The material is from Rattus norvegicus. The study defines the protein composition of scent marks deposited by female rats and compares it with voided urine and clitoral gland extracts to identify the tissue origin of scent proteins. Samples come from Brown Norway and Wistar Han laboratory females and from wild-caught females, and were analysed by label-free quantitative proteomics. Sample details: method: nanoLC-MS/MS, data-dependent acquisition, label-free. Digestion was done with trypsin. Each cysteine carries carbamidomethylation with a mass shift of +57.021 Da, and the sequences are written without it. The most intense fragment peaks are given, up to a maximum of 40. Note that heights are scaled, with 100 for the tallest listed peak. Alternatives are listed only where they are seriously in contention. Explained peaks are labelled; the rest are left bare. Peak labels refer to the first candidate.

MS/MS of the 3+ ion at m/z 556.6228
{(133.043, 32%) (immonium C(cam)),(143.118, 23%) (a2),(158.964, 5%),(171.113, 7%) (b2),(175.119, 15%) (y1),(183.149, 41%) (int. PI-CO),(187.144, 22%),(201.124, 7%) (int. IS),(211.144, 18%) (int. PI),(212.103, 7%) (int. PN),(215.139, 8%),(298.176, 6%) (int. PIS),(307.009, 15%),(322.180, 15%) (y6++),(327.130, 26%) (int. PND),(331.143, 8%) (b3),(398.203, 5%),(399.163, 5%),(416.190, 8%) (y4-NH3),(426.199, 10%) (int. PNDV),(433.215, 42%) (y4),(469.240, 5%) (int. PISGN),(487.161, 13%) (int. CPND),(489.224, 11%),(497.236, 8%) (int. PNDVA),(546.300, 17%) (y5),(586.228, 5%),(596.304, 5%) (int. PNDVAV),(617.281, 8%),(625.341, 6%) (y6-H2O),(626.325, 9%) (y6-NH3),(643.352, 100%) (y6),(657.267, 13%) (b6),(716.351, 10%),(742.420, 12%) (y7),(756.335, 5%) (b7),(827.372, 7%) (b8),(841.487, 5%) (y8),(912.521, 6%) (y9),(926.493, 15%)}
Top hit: GICPNDVAVVPISGNR [almost certain]
Modified residues: only the fixed ones | Theoretical neutral mass: 1666.8461 Da | Precursor error: +0.3 ppm | Share of listed intensity explained: 81% | Backbone bonds with an ion: 10 of 15 | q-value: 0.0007 | From protein: Prolactin-inducible protein homolog (Pip, A6IF54) | Precursor neutral mass: 1666.847 Da | Order not shown by the fragments: G1-I2, P4-D6, S13-N15